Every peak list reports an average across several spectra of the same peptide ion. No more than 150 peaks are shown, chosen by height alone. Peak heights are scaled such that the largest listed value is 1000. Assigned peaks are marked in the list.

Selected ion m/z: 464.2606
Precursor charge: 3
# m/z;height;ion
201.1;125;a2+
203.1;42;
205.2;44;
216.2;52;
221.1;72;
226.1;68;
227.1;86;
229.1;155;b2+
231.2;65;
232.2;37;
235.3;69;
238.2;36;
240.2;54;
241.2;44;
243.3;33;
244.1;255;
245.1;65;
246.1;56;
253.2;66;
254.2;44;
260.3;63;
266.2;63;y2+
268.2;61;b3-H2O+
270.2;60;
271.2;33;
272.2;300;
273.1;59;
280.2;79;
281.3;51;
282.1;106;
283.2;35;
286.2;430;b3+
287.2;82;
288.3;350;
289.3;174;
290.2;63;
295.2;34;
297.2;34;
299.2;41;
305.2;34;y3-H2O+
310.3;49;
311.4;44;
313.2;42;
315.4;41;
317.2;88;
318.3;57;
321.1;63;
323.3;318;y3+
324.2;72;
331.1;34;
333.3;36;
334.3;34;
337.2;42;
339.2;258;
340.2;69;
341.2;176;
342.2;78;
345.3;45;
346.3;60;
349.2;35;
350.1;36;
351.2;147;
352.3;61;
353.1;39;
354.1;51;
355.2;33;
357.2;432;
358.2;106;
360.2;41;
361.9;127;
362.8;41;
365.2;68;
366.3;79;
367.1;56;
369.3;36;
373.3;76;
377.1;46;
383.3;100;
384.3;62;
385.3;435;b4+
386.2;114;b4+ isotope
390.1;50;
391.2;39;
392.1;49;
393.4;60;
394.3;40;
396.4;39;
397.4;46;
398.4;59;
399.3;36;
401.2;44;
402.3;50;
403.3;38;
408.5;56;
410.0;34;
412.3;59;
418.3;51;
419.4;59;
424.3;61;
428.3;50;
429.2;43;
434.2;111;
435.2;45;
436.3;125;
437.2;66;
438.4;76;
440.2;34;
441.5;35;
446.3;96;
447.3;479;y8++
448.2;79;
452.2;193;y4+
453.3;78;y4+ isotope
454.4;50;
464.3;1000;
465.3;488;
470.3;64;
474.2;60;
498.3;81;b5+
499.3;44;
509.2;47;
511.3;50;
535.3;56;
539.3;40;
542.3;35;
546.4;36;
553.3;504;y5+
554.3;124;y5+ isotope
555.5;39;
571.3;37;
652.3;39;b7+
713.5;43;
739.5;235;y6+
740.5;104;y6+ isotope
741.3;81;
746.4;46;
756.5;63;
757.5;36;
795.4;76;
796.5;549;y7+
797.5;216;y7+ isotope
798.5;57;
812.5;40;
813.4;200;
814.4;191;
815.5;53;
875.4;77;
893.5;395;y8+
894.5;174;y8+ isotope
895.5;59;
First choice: LDGVIPGWTEGL(+6.02)K
Certainty: near certain, 99%
Could also be: none
PTMs: a heavy SILAC label on L12
Elemental formula: C58[13C]6H101N15O19
Monoisotopic mass: 1389.7599 Da
Bonds covered: 10 of 12
Protein: FKBP-type peptidyl-prolyl cis-trans isomerase FkpA (fkpA, P45523)
Position in protein: 195-207

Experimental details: The sample is from Escherichia coli. Note that fragmentation was by HCD. The fragment scans are low resolution (about ±0.5 m/z).